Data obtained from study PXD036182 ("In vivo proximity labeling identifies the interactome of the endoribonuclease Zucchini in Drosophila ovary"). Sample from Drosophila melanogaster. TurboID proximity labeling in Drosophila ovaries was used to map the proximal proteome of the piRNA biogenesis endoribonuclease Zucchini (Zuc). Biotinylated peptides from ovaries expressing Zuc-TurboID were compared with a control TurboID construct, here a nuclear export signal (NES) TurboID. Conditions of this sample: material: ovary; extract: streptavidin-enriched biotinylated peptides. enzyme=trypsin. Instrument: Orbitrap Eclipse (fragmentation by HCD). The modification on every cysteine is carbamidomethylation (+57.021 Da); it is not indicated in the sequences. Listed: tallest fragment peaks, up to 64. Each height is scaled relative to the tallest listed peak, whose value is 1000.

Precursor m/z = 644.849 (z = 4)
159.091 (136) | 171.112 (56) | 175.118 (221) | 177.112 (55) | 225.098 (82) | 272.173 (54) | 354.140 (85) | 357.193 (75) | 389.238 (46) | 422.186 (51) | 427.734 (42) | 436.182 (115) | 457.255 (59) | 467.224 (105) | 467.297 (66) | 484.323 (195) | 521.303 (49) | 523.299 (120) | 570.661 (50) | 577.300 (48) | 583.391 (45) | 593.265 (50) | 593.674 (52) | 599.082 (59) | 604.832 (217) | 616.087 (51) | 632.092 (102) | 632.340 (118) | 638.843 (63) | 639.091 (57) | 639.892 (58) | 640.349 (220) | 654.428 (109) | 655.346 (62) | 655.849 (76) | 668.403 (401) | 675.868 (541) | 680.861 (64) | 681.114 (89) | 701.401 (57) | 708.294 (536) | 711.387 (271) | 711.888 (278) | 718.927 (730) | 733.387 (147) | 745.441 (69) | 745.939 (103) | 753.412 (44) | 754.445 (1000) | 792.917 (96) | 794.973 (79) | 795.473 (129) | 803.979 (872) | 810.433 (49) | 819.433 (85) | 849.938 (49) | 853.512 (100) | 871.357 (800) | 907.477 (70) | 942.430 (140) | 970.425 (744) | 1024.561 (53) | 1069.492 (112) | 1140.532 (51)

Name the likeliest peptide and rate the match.
GRSYEDYVVATGFARHLAVPLVR
Match confidence: near certain, 99%

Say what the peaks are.
* 175.118 = y1
* 484.323 = y4
* 583.391 = y5
* 654.428 = y6
* 639.892 = y11++
* 668.403 = y12++
* 718.927 = y13++
* 754.445 = y14++
* 803.979 = y15++
* 853.512 = y16++
* 593.265 = b5
* 708.294 = b6
* 871.357 = b7
* 436.182 = b7++
* 970.425 = b8
* 1069.492 = b9
* 1140.532 = b10
* 467.297 = y4-NH3
* 745.441 = y14-H2O++
* 745.939 = y14-NH3++
* 794.973 = y15-H2O++
* 795.473 = y15-NH3++
* 942.430 = a8
* 640.349 = parent-H2O++++
* 171.112 = internal VA

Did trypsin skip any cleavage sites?
Yes, 2; the enzyme did not cut after R2 and R15.

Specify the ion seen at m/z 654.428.
m/z 654.428 = y6; the last 6 residues (AVPLVR), charge 1+.

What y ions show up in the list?
y1, y4, y5, y6, y11, y12, y13, y14, y15 and y16.